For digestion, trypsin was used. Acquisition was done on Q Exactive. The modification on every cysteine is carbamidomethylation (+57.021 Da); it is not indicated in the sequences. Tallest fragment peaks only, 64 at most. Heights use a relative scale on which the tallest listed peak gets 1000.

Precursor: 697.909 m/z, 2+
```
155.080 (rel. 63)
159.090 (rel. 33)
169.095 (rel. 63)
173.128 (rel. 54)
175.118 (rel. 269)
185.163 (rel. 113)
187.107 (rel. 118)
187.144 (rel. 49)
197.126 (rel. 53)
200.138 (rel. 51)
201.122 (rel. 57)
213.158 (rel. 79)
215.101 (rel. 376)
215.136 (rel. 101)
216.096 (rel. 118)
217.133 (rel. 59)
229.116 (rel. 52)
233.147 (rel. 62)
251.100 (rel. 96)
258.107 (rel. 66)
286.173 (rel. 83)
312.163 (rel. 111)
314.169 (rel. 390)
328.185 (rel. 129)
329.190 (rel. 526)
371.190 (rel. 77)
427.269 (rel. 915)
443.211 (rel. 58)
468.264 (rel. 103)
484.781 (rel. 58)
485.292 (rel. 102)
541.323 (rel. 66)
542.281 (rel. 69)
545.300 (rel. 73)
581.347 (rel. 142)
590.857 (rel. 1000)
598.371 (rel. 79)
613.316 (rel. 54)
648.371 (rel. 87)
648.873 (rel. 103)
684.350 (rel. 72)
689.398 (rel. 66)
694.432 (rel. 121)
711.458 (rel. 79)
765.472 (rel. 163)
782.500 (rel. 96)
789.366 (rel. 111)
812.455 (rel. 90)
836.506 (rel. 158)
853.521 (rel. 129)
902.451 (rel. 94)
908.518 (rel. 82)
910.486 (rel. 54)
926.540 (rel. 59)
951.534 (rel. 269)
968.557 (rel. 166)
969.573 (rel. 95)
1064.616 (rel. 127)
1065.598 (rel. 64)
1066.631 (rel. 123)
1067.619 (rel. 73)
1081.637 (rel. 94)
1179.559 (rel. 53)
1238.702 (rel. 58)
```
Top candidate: VDVLDAALLRPGR
Confidence in the match: 0.99
Other contenders: none in contention
Elemental formula: C61H107N19O18 | Theoretical neutral mass: 1393.8041 Da | Precursor neutral mass: 1393.803 Da
Peak annotations: {"y1+": 175.118, "y3+": 329.190, "y4+": 485.292, "y5+": 598.371, "y6+": 711.458, "y7+": 782.500, "y8+": 853.521, "y8++": 427.269, "y9+": 968.557, "y9++": 484.781, "y10+": 1081.637, "y10++": 541.323, "y11++": 590.857, "y12++": 648.371, "b2+": 215.101, "b3+": 314.169, "b5+": 542.281, "b6+": 613.316, "b7+": 684.350, "y3-NH3+": 312.163, "y4-NH3+": 468.264, "y5-NH3+": 581.347, "y6-NH3+": 694.432, "y7-NH3+": 765.472, "y8-NH3+": 836.506, "y9-NH3+": 951.534, "y10-NH3+": 1064.616, "a2+": 187.107, "a3+": 286.173, "parent-NH3++": 689.398, "int PG": 155.080, "int VL-CO": 185.163, "int LD-CO": 201.122, "int VL": 213.158, "int LD": 229.116, "int DAA": 258.107, "int DVL": 328.185, "int LDAA": 371.190, "int DVLD": 443.211, "y12++ M+1": 648.873}